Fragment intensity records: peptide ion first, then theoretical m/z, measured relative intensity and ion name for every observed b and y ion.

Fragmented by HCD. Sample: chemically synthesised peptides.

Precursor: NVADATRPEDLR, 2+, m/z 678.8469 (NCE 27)
175.1190	4 <y1>
214.1186	2 <b2>
288.2030	100 <y2>
403.2299	3 <y3>
479.2592	11 <y8²⁺>
629.3253	3 <y5>
728.3686	2 <b7>
954.4639	1 <b9>
1069.4908	52 <b10>
1182.5750	1 <b11>

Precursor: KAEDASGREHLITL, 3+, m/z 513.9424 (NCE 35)
132.1019	17 <y1>
200.1394	3 <b2>
233.1496	55 <y2>
329.1819	2 <b3>
444.2089	5 <b4>
472.7253	2 <b9²⁺>
515.2460	2 <b5>
541.2547	100 <b10²⁺>
597.7968	86 <b11²⁺>
654.3387	18 <b12²⁺>
704.8626	3 <b13²⁺>
1081.5021	4 <b10>

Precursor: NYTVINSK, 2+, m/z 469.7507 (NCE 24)
147.1128	1 <y1>
234.1448	3 <y2>
278.1135	27 <b2>
348.1878	11 <y3>
379.1612	5 <b3>
412.7292	4 <y7²⁺>
461.2718	17 <y4>
560.3402	29 <y5>
661.3879	100 <y6>
824.4512	4 <y7>